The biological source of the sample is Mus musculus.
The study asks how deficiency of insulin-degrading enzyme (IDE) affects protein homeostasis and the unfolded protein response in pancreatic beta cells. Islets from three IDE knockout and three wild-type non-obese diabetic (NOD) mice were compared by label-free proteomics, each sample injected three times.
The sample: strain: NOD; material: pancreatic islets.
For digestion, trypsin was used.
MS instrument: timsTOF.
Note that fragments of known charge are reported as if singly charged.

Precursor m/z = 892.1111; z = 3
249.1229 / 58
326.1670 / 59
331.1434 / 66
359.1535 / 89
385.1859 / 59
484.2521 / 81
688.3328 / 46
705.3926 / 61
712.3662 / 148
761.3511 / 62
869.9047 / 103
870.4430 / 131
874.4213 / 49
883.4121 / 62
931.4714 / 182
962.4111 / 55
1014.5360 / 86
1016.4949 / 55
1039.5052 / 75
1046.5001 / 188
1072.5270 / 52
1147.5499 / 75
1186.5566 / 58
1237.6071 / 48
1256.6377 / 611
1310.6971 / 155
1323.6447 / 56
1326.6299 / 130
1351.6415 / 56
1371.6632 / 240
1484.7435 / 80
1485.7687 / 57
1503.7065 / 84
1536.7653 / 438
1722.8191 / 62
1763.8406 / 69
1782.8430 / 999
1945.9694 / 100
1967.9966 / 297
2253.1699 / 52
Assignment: TVFTEQPTWVIDPIDGTTNFVHR picked at isotope +1
Assignment confidence: 50%
Alternatives: TVFTEQ[Deamidated]PTWVIDPIDGTTNFVHR - 35%
Neutral mass: 2673.311 Da (M+1 peak)
Labelled peaks, assuming the first: 931.47 -> y8, 1046.50 -> y9, 1256.64 -> y11, 1371.66 -> y12, 1484.74 -> y13, 1968.00 -> y17, 688.33 -> b6-H2O, 1782.84 -> b16-NH3, 249.12 -> int FT, 359.15 -> int TEQ, 385.19 -> int PTW, 484.25 -> int PTWV, 712.37 -> int PTWVID